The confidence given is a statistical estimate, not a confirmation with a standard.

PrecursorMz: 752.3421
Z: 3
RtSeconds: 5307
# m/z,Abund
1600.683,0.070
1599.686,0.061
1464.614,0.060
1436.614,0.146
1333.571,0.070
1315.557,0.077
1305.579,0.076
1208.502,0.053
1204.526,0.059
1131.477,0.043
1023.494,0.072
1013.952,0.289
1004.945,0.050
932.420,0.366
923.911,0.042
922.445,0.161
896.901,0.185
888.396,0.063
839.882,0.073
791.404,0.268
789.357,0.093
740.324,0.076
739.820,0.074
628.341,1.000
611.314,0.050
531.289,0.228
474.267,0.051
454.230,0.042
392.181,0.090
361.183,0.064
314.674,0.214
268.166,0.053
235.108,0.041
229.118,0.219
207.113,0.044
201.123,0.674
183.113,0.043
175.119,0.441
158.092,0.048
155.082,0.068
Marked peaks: -
Potential peptides: unidentified
Neutral mass: 2254.004 Da

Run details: Recorded for this sample: organism: Pleuromamma xiphias; material: whole body (single copepod); setting: open ocean, subtropical Atlantic, plankton tow. The digestion used trypsin. Acquisition: HCD on Q Exactive.